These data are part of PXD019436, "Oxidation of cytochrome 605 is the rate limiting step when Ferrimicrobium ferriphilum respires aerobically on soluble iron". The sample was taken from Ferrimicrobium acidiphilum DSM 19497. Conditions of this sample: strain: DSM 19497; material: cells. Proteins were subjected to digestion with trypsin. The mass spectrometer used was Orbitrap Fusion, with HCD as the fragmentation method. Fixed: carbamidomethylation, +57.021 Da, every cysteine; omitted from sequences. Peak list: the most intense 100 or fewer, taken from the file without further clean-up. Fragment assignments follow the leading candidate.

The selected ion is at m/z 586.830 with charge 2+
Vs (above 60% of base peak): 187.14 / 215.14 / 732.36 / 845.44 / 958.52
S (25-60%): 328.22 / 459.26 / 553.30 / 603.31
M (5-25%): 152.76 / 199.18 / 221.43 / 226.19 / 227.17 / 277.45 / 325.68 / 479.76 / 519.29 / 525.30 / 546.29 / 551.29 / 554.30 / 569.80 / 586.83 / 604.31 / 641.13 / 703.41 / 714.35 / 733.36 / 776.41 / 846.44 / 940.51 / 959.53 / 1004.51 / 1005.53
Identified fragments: y5+ at 459.26, y6+ at 546.29, y7+ at 603.31, y8+ at 732.36, y9+ at 845.44, y10+ at 958.52, y10++ at 479.76, b2+ at 215.14, b3+ at 328.22, y8-H2O+ at 714.35, y10-H2O+ at 940.51, a2+ at 187.14, internal II-CO at 199.18, internal II at 227.17, y7+ isotope at 604.31, y8+ isotope at 733.36, y9+ isotope at 846.44, y10+ isotope at 959.53
Likeliest peptide: TIIIEGSPGTGK - 0.99
Mods: none
Chemical formula: C51H89N13O18
Monoisotopic mass: 1171.6449 Da
Cleavages seen: 6 of 11
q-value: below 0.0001
Protein: Helicase IV (helD, A0A0D8FYP0)
Taxon: Ferrimicrobium acidiphilum